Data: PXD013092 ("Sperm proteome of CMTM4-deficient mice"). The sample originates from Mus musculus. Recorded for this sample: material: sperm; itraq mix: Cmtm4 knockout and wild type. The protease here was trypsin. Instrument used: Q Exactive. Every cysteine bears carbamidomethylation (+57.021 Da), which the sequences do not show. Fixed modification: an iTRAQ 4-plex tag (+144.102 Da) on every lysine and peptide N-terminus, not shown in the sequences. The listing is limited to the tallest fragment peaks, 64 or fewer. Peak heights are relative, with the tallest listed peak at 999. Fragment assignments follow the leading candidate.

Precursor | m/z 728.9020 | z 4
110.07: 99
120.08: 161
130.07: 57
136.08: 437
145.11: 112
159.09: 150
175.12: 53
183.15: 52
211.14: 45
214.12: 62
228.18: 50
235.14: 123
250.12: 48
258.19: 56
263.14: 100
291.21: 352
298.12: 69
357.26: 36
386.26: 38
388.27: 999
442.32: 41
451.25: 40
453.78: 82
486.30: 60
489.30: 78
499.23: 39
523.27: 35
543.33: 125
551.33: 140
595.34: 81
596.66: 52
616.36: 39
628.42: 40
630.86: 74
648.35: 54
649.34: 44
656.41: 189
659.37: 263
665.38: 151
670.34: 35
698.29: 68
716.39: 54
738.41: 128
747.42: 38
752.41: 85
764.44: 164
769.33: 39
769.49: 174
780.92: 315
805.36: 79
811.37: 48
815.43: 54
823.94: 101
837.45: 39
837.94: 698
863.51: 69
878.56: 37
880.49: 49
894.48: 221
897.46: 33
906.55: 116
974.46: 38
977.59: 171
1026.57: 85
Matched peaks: 388.27 y2, 837.94 b15^2+, 136.08 imm. Y, 291.21 y1, 780.92 b14^2+, 659.37 b12^2+, 894.48 b16^2+, 656.41 b5, 769.49 b6, 977.59 b8, 764.44 y5, 665.38 y4, 159.09 imm. W, 551.33 y3, 543.33 b4, 235.14 internal-VY-CO, 906.55 b7, 145.11 whole tag, 263.14 internal-VY, 110.07 imm. H, 1026.57 y7, 752.41 b13^2+, 453.78 b7^2+, 595.34 b10^2+, 489.30 b8^2+, 630.86 b11^2+, 863.51 y6, 214.12 internal-VN, 486.30 b3, 258.19 b1, 648.35 y4-NH3, 628.42 a5, 747.42 y5-NH3, 878.56 a7, 357.26 b2
ID: LVEGILHAPDAGWGNLVYVVNYPK, very high, 99%
Mods: only the fixed ones; Precursor error: -1.7 ppm; Intensity explained: 79%; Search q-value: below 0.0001; Protein: TAR DNA-binding protein 43 (Tardbp, Q921F2); Protein positions: 56-79; Organism: Mus musculus